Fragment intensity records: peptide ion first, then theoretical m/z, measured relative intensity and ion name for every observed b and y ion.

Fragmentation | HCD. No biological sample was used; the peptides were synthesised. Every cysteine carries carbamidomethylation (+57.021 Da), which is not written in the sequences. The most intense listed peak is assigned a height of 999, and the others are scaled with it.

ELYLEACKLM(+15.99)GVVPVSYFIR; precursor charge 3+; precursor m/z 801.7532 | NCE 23
243.134 130 b2
406.197 150 b3
435.271 10 y3
441.248 350 y7++
490.782 90 y8++
519.281 50 b4
598.335 20 y4
634.307 60 b10++
642.344 20 y11++
648.324 50 b5
662.817 90 b11++
685.367 50 y5
712.352 220 b12++
719.361 40 b6
761.886 160 b13++
784.435 20 y6
842.949 80 y14++
878.468 210 y15++
881.488 999 y7
942.989 260 y16++
980.556 200 y8
999.531 170 y17++
1007.487 20 b8
1081.063 120 y18++
1120.571 30 b9
1136.646 60 y10
1267.606 20 b10
1324.628 10 b11
1423.696 30 b12
1522.764 40 b13

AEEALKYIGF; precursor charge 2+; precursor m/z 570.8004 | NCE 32
166.086 659 y1
201.087 999 b2
223.108 609 y2
330.130 280 b3
336.192 40 y3
401.167 210 b4
499.255 50 y4
514.251 140 b5
627.350 310 y5
642.346 40 b6
740.434 180 y6
805.409 240 b7
811.471 160 y7
918.493 90 b8
940.514 140 y8
975.515 40 b9

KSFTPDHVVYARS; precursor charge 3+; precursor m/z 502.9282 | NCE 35
106.050 20 y1
216.134 30 b2
262.151 30 y2
333.188 120 y3
407.198 270 b7++
416.227 260 y7++
456.732 50 b8++
464.250 40 b4
473.741 40 y8++
496.251 390 y4
522.267 470 y9++
572.791 230 y10++
595.320 999 y5
646.325 80 y11++
676.330 280 b6
689.841 240 y12++
694.388 410 y6
813.389 130 b7
831.447 130 y7
946.474 50 y8
1043.527 200 y9
1144.575 20 y10

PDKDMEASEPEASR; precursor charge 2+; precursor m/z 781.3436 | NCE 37
175.119 170 y1
213.087 190 b2
262.151 70 y2
333.188 270 y3
341.182 170 b3
456.209 350 b4
462.231 30 y4
559.283 999 y5
587.249 100 b5
675.304 200 y12++
688.326 190 y6
716.292 90 b6
732.817 60 y13++
775.358 599 y7
787.329 60 b7
846.395 899 y8
874.361 10 b8
975.438 719 y9
1003.404 40 b9
1106.478 739 y10
1221.505 679 y11
1349.600 80 y12
1464.627 50 y13

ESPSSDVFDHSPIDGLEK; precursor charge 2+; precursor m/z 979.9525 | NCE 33
147.113 240 y1
217.082 60 b2
276.155 310 y2
389.239 60 y3
401.167 10 b4
446.261 779 y4
488.199 20 b5
498.261 20 y9++
555.775 20 y10++
561.288 290 y5
603.226 70 b6
629.309 40 y11++
674.372 20 y6
678.843 120 y12++
702.294 100 b7
736.357 40 y13++
771.425 689 y7
779.873 140 y14++
823.389 80 y15++
842.378 20 b16++
858.457 480 y8
871.915 999 y16++
906.900 40 b17++
915.431 150 y17++
995.516 390 y9
1101.448 90 b10
1110.543 270 y10
1188.480 140 b11
1257.611 400 y11
1356.679 130 y12
1398.617 20 b13
1471.706 60 y13
1513.644 60 b14
1558.738 40 y14
1570.666 20 b15
1645.770 20 y15

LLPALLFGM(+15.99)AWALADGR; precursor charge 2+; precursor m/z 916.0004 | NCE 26
227.175 70 b2
232.140 140 y2
324.228 30 b3
347.167 70 y3
395.265 240 b4
418.204 120 y4
508.349 190 b5
531.289 90 y5
602.326 130 y6
621.433 130 b6
718.871 30 y13++
768.502 80 b7
788.405 100 y7
802.916 999 y15++
825.523 10 b8
859.442 120 y8
972.559 10 b9
1006.477 60 y9
1043.596 30 b10
1063.499 360 y10
1210.567 390 y11
1323.651 180 y12
1436.735 50 y13
1507.773 20 y14
1604.825 70 y15

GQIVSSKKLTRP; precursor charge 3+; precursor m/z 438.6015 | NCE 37
116.071 380 y1
186.087 919 b2
272.172 70 y2
299.171 50 b3
307.703 40 y5++
371.750 200 y6++
373.219 350 y3
415.266 240 y7++
458.782 899 y8++
486.303 909 y4
508.317 709 y9++
564.859 180 y10++
614.398 999 y5
742.493 210 y6
829.525 290 y7
916.557 679 y8
1015.626 80 y9